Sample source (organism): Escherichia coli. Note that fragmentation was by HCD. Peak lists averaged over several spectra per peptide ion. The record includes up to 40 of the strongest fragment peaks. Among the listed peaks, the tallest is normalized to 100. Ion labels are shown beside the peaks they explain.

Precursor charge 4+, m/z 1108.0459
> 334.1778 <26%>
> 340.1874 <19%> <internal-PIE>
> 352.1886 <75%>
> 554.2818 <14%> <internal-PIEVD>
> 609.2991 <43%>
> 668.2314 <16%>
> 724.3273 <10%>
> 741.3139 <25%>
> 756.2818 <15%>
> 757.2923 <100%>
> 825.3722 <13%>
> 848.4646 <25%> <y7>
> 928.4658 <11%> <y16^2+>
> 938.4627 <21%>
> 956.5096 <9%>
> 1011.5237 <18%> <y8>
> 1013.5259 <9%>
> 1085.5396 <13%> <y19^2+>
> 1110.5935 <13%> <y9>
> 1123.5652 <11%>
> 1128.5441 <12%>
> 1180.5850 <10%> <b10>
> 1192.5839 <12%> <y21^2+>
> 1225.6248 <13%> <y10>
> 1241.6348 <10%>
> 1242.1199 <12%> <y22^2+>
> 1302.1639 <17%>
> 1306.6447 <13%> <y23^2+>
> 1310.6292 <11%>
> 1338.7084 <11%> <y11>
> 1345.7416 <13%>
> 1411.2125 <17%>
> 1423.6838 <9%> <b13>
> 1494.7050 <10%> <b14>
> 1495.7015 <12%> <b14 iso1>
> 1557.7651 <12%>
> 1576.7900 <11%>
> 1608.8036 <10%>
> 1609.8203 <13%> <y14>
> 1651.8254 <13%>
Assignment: IAPIFFNTM(ox)EDAGALPIEVDVSNLN(deam)MGDVIDVYPYKGEVR (confidence 0.65); or IAPIFFNTM(ox)EDAGALPIEVDVSN(deam)LNMGDVIDVYPYKGEVR (confidence 0.25)
Localization is not certain.
Taxon: Escherichia coli